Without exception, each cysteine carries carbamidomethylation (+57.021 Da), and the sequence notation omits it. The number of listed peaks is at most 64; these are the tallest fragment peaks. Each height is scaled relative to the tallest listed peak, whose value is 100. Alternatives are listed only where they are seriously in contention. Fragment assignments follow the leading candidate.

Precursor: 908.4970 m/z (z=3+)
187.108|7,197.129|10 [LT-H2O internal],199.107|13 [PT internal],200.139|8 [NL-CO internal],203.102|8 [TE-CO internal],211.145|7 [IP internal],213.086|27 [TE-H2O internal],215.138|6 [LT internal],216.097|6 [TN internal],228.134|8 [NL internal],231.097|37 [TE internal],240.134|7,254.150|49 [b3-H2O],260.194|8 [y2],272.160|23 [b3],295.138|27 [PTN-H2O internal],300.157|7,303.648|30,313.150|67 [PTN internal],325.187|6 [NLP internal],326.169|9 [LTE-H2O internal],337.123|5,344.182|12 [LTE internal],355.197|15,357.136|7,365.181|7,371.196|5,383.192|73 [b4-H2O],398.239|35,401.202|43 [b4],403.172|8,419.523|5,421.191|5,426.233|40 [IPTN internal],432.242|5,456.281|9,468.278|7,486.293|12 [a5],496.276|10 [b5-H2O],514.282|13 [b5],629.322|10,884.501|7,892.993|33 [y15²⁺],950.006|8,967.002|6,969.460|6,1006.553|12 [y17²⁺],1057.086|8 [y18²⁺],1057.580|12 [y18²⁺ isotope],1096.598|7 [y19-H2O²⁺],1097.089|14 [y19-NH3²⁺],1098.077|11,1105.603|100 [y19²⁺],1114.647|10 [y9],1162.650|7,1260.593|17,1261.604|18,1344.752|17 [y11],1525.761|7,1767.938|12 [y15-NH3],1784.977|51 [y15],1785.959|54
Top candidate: GLTEIPTNLPETITEIRLEQNTIK, probability 0.90
Elemental formula: C119H203N31O41; Error: -2.2 ppm; Bond coverage: 9 of 23; Observed mass: 2722.469 Da; Residues the ladder does not order: G1-T3, N8-L9, P10-I13, T14-E15, I16-T22, I23-K24

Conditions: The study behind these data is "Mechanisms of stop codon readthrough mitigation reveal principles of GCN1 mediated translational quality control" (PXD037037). Species listed for the study: Caenorhabditis elegans and Homo sapiens. Proteins were subjected to digestion with trypsin. For these measurements the instrument was Q Exactive HF and fragmentation was done by HCD.